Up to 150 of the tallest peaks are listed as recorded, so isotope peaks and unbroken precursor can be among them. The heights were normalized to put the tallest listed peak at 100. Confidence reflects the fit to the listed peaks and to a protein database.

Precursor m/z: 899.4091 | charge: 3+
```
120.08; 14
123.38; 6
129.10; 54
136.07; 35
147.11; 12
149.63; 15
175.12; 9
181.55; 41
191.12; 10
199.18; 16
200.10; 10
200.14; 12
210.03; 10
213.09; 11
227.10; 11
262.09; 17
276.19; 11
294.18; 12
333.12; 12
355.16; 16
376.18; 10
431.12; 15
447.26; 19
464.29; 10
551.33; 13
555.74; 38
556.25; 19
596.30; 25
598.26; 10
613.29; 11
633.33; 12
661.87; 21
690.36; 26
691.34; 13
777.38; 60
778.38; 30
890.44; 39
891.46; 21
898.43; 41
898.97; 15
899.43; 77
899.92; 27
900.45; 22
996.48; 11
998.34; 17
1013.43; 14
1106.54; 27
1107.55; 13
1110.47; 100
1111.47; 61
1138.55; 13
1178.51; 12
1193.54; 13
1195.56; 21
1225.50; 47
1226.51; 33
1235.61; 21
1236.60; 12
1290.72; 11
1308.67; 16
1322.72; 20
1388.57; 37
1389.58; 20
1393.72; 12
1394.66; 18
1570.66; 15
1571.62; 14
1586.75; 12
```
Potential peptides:
* AKPEGALQNNDGLYDPDCDESGLFK [90%]
Mods: none; Elemental formula: C115H174N30O43S; Mass error: -0.6 ppm; Intensity explained: 50%; Bond coverage: 11 of 24; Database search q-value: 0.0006; Source protein: Epithelial cell adhesion molecule (EPCAM, P16422); Protein's organism: Homo sapiens; Observed mass: 2695.205 Da
Fragment ions: y1 147.11, y2 294.18, y4 464.29, y5 551.33, y9 1013.43, y10 1110.47, y10^2+ 555.74, y11 1225.50, y12 1388.57, b2 200.14, b11 1138.55, b12 1195.56, b13 1308.67, b15 1586.75, y1-H2O 129.10, y4-NH3 447.26, y7-H2O 777.38, b9-H2O 891.46, internal DP 213.09, internal PE 227.10, internal PEGA 355.16, internal DPDC 431.12, F immonium 120.08, Y immonium 136.07, y10^2+ isotope 556.25, y7-H2O isotope 778.38, y10 isotope 1111.47, y11 isotope 1226.51

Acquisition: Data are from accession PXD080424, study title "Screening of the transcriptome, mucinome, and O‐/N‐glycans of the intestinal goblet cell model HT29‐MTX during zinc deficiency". The analysed material came from Homo sapiens. Proteins were proteolysed with trypsin. Which instrument and fragmentation? Orbitrap Eclipse and HCD.